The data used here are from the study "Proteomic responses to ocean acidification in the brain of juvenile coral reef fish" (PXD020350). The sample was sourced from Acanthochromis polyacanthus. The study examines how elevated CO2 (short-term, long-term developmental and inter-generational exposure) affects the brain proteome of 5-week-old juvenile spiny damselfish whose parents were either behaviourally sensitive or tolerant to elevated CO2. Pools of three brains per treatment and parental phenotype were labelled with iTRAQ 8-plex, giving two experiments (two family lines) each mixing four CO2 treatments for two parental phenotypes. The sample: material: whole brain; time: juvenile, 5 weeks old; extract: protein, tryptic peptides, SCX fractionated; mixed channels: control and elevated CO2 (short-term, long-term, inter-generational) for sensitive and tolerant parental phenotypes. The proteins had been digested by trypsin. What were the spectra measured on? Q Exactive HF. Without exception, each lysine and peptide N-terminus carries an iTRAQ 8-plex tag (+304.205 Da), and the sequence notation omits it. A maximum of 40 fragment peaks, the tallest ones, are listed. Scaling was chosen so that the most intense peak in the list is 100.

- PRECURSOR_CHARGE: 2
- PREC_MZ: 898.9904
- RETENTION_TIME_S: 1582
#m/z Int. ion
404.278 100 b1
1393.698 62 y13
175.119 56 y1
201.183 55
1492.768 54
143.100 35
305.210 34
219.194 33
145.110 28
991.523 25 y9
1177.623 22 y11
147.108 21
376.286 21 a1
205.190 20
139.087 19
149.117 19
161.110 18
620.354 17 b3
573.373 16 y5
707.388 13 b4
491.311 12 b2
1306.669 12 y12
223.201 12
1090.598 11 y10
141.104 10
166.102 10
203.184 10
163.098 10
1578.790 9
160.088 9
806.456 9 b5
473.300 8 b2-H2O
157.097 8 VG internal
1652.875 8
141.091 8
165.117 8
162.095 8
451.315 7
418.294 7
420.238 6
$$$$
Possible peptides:
- VSESVGTMEVTVVR (high)
Modifications: only the fixed ones | Chemical formula: C69[13C]7H133N20[15N]O26S | Calculated monoisotopic mass: 1795.9657 Da | Mass error: +0.3 ppm | Cleavages seen: 7 of 13 | From protein: Solute carrier family 8 member A2 (SLC8A2, A0A3Q1GUH3) | Order taken from the database: G6-E9, V10-V13